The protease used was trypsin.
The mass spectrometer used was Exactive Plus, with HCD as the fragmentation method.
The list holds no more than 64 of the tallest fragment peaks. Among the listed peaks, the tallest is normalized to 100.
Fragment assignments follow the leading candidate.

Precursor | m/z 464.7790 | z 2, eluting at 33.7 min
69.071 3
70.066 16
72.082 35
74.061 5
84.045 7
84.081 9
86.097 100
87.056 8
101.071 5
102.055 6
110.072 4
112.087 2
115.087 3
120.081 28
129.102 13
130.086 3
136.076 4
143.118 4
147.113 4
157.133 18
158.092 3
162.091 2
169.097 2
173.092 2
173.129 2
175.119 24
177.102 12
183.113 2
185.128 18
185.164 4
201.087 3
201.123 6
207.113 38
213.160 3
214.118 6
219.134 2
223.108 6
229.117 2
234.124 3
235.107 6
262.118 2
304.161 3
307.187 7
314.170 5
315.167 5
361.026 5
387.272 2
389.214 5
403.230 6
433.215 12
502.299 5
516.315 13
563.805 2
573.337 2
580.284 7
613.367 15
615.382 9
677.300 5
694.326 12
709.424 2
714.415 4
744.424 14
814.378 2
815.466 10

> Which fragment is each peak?
72.082 imm V; 84.045 imm E-18; 86.097 imm L/I; 102.055 imm E; 112.087 imm R-17; 157.133 a2; 158.092 y1-17; 173.092 internal AE-28; 175.119 y1; 185.128 b2; 185.164 internal VI-28; 201.087 internal AE; 201.123 internal EV-28; 213.160 internal VI; 229.117 internal EV; 304.161 y2; 314.170 b3; 403.230 y3; 516.315 y4; 615.382 y5; 744.424 y6; 815.466 y7

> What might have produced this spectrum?
IAEVIVER (high)

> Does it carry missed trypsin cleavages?
No missed cleavages.

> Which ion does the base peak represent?
The peak at m/z 86.097 comes from imm L/I, that is, the immonium ion of leucine or isoleucine.